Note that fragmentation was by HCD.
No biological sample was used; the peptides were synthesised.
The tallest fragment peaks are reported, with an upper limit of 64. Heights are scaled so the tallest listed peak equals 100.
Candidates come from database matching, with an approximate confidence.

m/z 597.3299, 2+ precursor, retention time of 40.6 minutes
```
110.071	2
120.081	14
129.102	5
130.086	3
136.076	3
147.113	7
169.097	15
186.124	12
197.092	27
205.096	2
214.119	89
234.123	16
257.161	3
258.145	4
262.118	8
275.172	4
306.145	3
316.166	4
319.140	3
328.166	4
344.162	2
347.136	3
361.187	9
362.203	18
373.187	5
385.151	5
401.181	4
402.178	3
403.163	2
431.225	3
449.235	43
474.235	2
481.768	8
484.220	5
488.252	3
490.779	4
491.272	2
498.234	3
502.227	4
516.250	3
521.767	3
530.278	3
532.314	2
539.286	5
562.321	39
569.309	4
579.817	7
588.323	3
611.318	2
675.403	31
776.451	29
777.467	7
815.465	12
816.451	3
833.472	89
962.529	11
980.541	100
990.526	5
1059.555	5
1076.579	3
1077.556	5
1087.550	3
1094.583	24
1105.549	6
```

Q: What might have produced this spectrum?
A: VNFGTLLSSQK
Est. probability: 99%

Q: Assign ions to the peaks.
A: immonium F (120.081); y1-H2O (129.102); y1-NH3 (130.086); y1 (147.113); a2 (186.124); b2-NH3 (197.092); internal FG (205.096); b2 (214.119); internal NF-CO (234.123); y2-H2O (257.161); y2-NH3 (258.145); internal NF (262.118); y2 (275.172); internal FGT (306.145); internal NFG (319.140); b3-NH3 (344.162); b3 (361.187); y3 (362.203); b4-NH3 (401.181); y4-H2O (431.225); y4 (449.235); y9-H2O++ (481.768); y9++ (490.779); b5-NH3 (502.227); y10-NH3++ (539.286); y5 (562.321); parent-H2O++ (588.323); y6 (675.403); y7 (776.451); y8-H2O (815.465); y8-NH3 (816.451); y8 (833.472); y9-H2O (962.529); y9 (980.541); y10-H2O (1076.579); y10-NH3 (1077.556); y10 (1094.583)

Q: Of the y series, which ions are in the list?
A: y1, y2, y3, y4, y5, y6, y7, y8, y9 and y10.

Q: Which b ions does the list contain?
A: b2 and b3.